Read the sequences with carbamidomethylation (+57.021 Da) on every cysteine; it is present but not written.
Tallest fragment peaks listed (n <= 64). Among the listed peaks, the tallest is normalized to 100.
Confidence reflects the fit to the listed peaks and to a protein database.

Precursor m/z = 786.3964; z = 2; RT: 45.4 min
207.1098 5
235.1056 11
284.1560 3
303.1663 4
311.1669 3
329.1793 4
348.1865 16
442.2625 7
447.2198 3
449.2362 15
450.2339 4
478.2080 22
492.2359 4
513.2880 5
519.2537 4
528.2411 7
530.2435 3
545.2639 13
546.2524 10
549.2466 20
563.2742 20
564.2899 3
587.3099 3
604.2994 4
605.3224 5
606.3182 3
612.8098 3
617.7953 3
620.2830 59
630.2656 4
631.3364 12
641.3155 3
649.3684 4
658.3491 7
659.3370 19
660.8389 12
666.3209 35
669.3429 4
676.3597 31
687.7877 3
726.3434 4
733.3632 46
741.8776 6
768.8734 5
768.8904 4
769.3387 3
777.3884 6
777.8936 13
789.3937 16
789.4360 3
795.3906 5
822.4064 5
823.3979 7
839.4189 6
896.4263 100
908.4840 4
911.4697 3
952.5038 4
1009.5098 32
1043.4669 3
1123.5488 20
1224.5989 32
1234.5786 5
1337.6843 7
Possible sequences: {"AYLTNLYIAADSEK": "99%"}
Mods: none
Molecular formula: C71H110N16O24
Intensity explained: 73%
Backbone bonds with an ion: 9 of 13
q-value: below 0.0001
Neutral mass: 1570.778 Da
What each peak is:
207.1098 5 a2
235.1056 11 b2
284.1560 3 n/a
303.1663 4 n/a
311.1669 3 internal LTN-H2O
329.1793 4 internal LTN
348.1865 16 b3
442.2625 7 internal LTNL
447.2198 3 n/a
449.2362 15 b4
450.2339 4 n/a
478.2080 22 y4
492.2359 4 n/a
513.2880 5 n/a
519.2537 4 n/a
528.2411 7 n/a
530.2435 3 n/a
545.2639 13 b5-H2O
546.2524 10 b5-NH3
549.2466 20 y5
563.2742 20 b5
564.2899 3 n/a
587.3099 3 n/a
604.2994 4 n/a
605.3224 5 n/a
606.3182 3 n/a
612.8098 3 y11(2+)
617.7953 3 n/a
620.2830 59 y6
630.2656 4 n/a
631.3364 12 n/a
641.3155 3 n/a
649.3684 4 n/a
658.3491 7 b6-H2O
659.3370 19 b6-NH3
660.8389 12 y12-NH3(2+)
666.3209 35 n/a
669.3429 4 y12(2+)
676.3597 31 b6
687.7877 3 n/a
726.3434 4 n/a
733.3632 46 y7
741.8776 6 y13-H2O(2+)
768.8734 5 n/a
768.8904 4 n/a
769.3387 3 n/a
777.3884 6 parent-H2O(2+)
777.8936 13 n/a
789.3937 16 n/a
789.4360 3 n/a
795.3906 5 n/a
822.4064 5 n/a
823.3979 7 n/a
839.4189 6 b7
896.4263 100 y8
908.4840 4 n/a
911.4697 3 n/a
952.5038 4 b8
1009.5098 32 y9
1043.4669 3 n/a
1123.5488 20 y10
1224.5989 32 y11
1234.5786 5 n/a
1337.6843 7 y12

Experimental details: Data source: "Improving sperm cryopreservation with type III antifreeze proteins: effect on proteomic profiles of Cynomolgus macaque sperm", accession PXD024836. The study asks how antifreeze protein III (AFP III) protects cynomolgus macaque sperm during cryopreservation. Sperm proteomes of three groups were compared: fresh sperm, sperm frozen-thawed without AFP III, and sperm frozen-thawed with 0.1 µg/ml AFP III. Sample conditions: organism: Macaca fascicularis; material: sperm. Proteolysis: trypsin. What were the spectra measured on? timsTOF Pro.